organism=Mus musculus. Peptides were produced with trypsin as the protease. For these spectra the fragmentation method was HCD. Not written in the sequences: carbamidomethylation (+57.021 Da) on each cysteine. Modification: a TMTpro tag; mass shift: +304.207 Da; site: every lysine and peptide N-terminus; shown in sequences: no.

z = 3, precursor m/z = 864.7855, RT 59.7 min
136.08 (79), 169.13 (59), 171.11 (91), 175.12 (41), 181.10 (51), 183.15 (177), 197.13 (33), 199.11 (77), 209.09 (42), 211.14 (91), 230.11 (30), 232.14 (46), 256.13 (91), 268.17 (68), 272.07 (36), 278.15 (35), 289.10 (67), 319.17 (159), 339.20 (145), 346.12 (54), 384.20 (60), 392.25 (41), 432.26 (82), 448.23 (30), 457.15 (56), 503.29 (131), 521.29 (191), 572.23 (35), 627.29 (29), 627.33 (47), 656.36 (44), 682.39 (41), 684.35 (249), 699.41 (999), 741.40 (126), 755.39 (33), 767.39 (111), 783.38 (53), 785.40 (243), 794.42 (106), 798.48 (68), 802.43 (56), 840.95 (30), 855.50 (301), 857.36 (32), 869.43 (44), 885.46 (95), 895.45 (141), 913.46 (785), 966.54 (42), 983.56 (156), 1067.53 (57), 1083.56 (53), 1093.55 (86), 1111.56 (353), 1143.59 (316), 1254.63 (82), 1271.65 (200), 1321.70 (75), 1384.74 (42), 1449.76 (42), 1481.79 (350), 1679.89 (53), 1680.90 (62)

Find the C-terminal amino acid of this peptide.
Arginine, written R.

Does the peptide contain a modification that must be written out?
None to report.

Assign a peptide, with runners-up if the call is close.
SEYTQPTPIQCQGVPVALSGR
Confidence in the match: 0.99
Alternative assignments: none in contention

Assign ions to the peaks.
imm. Y (136.08), int. VP-CO (169.13), int. VA (171.11), y1 (175.12), int. PT-H2O (181.10), int. PI-CO (183.15), int. VP (197.13), int. PT (199.11), int. PI (211.14), int. TQ (230.11), y2 (232.14), int. PVA (268.17), int. QC (289.10), y3 (319.17), int. PIQ (339.20), int. CQG (346.12), b1 (392.25), y4 (432.26), y5 (503.29), b2 (521.29), y12-H2O++ (627.33), a3 (656.36), y7-NH3 (682.39), b3 (684.35), y7 (699.41), y14++ (741.40), b4-H2O (767.39), b4 (785.40), y8 (798.48), y9 (855.50), a5 (885.46), b5-H2O (895.45), b5 (913.46), y10-NH3 (966.54), y10 (983.56), a7 (1083.56), b7-H2O (1093.55), b7 (1111.56), y11 (1143.59), y12-NH3 (1254.63), y12 (1271.65), b9 (1321.70), y13 (1384.74), b10 (1449.76), y14 (1481.79), y16 (1679.89), y16 isotope (1680.90)

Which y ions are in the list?
y1, y2, y3, y4, y5, y7, y8, y9, y10, y11, y12, y13, y14 and y16.